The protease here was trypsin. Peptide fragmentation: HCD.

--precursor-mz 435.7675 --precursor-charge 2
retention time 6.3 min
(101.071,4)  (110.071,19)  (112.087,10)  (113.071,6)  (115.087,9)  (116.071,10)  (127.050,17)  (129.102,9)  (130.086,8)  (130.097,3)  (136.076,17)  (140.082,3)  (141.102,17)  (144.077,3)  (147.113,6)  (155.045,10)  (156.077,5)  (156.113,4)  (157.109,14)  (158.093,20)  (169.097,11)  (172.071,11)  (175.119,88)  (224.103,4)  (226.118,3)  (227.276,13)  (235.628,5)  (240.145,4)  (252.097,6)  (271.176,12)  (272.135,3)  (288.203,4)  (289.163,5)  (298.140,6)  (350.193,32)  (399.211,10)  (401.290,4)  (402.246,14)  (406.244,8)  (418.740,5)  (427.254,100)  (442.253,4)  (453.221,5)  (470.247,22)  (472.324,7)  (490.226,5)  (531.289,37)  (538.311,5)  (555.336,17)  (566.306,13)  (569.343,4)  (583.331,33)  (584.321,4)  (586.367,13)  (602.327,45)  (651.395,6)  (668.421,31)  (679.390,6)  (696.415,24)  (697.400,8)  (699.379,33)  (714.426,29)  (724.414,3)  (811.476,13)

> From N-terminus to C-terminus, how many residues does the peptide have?
Residues: 7.

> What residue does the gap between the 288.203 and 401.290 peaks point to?
Gap: 113.087 | Match: leucine or isoleucine (L/I) | Residue mass: 113.084

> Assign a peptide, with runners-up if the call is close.
#1 RQNALLR - 0.99

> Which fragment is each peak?
101.071,Imm-Q
112.087,Imm-R-NH3
157.109,y_1-H2O
158.093,y_1-NH3
175.119,y_1
235.628,b_4^2
271.176,y_2-NH3
288.203,y_2
399.211,b_3
401.290,y_3
427.254,precursor-NH3^2
442.253,a_4
453.221,b_4-NH3
470.247,b_4
472.324,y_4
555.336,a_5
566.306,b_5-NH3
569.343,y_5-NH3
583.331,b_5
586.367,y_5
668.421,a_6
679.390,b_6-NH3
696.415,b_6
697.400,y_6-NH3
714.426,y_6

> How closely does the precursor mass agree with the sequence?
We calculate m/z 435.7670, so the error is +1.0 ppm.

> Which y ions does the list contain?
y1, y2, y3, y4, y5 and y6.

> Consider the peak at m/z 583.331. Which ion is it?
m/z 583.331, ion b_5, the first 5 residues (RQNAL), charge 1+.